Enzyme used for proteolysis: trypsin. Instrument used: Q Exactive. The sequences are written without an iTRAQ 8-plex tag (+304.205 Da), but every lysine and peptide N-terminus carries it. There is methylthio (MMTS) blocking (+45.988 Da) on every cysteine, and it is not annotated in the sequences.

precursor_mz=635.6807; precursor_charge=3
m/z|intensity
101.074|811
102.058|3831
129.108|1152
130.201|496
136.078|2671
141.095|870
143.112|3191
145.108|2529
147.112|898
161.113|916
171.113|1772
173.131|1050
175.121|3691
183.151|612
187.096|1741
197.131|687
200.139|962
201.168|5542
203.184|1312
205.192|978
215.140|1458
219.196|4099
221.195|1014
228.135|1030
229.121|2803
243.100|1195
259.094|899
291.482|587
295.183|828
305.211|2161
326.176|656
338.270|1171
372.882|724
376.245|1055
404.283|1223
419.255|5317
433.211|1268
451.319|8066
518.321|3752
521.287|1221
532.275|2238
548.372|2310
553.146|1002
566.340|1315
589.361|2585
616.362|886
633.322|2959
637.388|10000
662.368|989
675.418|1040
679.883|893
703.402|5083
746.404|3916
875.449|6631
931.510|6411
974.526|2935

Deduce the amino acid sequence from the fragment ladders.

Neutral precursor mass: 1904.020 Da, from m/z 635.6807 at charge 3+.

y series, read from the C-terminus, starting from water plus a proton (19.018):
y1 175.121: +156.103 = R
y3 433.211: +258.090 = a gap consistent with E + E
y4 532.275: +99.064 = V
y5 633.322: +101.047 = T
y6 746.404: +113.082 = L/I
y7 875.449: +129.045 = E
y8 974.526: +99.077 = V
Spacing between the final y ion and MH+: 930.50 = a gap (residues unknown)

We read the b series from the N-terminus, starting from a proton (1.007):
b1 419.255: +418.248 = N with the terminal +304.21
b2 518.321: +99.066 = V
b3 589.361: +71.040 = A
b4 703.402: +114.041 = N
b6 931.510: +228.108 = maybe D + L/I, or E + V, or M + P; order not shown

Result: NVAN(228.108 Da)VELTV(258.090 Da)R, incomplete where a mass is shown. Each L may be isoleucine.

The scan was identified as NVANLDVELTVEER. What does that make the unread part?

LD accounts for the 228.108 gap (calc. 228.111).
EE accounts for the 258.090 gap (calc. 258.085).
Peptide mass: 1904.016 Da (calculated).

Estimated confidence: 99%
Matched peaks:
- 875.449: y(7)
- 931.510: b(6)
- 419.255: b(1)
- 703.402: b(4)
- 746.404: y(6)
- 518.321: b(2)
- 175.121: y(1)
- 633.322: y(5)
- 974.526: y(8)
- 589.361: b(3)
- 532.275: y(4)
- 305.211: cleaved tag
- 433.211: y(3)